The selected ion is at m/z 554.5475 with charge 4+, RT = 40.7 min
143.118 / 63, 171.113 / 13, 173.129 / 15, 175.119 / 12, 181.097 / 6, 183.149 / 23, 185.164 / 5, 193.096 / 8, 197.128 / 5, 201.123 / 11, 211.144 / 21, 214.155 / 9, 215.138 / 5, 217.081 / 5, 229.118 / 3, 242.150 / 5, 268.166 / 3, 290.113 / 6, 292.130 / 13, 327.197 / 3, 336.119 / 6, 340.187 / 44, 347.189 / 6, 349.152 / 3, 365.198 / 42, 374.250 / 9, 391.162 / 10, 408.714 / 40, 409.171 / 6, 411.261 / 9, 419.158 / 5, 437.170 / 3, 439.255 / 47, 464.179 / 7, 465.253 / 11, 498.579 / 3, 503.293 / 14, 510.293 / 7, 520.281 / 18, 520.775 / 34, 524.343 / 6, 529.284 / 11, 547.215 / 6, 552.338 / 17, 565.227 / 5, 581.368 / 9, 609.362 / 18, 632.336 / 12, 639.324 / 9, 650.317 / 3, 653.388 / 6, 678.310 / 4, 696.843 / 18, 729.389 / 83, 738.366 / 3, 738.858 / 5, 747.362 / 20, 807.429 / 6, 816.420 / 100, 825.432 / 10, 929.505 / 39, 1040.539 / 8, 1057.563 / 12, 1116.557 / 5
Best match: GLPLEVITN(+0.98)GYQISPEEAKR, probability 98%
Monoisotopic mass: 2214.1532 Da; Explained intensity: 89%; Precursor neutral mass: 2214.161 Da
Annotated peaks:
143.118 / 63 a2, 171.113 / 13 b2, 173.129 / 15 int. IS-CO, 175.119 / 12 y1, 181.097 / 6 unassigned, 183.149 / 23 int. LP-CO, 185.164 / 5 unassigned, 193.096 / 8 unassigned, 197.128 / 5 int. IT-H2O, 201.123 / 11 int. IS, 211.144 / 21 int. LP, 214.155 / 9 int. QI-CO, 215.138 / 5 int. IT, 217.081 / 5 int. TN(+0.98), 229.118 / 3 int. EV, 242.150 / 5 int. QI, 268.166 / 3 b3, 290.113 / 6 unassigned, 292.130 / 13 int. YQ, 327.197 / 3 unassigned, 336.119 / 6 int. N(+0.98)GY, 340.187 / 44 int. PLE, 347.189 / 6 unassigned, 349.152 / 3 int. GYQ, 365.198 / 42 y6++, 374.250 / 9 y3, 391.162 / 10 unassigned, 408.714 / 40 y7++, 409.171 / 6 unassigned, 411.261 / 9 unassigned, 419.158 / 5 unassigned, 437.170 / 3 int. TN(+0.98)GY, 439.255 / 47 int. PLEV, 464.179 / 7 int. N(+0.98)GYQ, 465.253 / 11 y8++, 498.579 / 3 y13+++, 503.293 / 14 y4, 510.293 / 7 b5, 520.281 / 18 y9-H2O++, 520.775 / 34 y9-NH3++, 524.343 / 6 unassigned, 529.284 / 11 y9++, 547.215 / 6 unassigned, 552.338 / 17 int. PLEVI, 565.227 / 5 unassigned, 581.368 / 9 a6, 609.362 / 18 b6, 632.336 / 12 y5, 639.324 / 9 y11++, 650.317 / 3 unassigned, 653.388 / 6 int. PLEVIT, 678.310 / 4 unassigned, 696.843 / 18 y12++, 729.389 / 83 y6, 738.366 / 3 y13-H2O++, 738.858 / 5 y13-NH3++, 747.362 / 20 y13++, 807.429 / 6 unassigned, 816.420 / 100 y7, 825.432 / 10 unassigned, 929.505 / 39 y8, 1040.539 / 8 y9-NH3, 1057.563 / 12 y9, 1116.557 / 5 unassigned

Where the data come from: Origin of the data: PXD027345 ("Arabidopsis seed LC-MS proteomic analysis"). Origin (species): Arabidopsis thaliana. Conditions of this sample: strain: Columbia-0; material: germinating seeds; genotype: wild type; extract: total protein, chloroform/methanol precipitation, tryptic digest. Proteins were digested with trypsin. Spectra were recorded on Q Exactive HF using HCD fragmentation.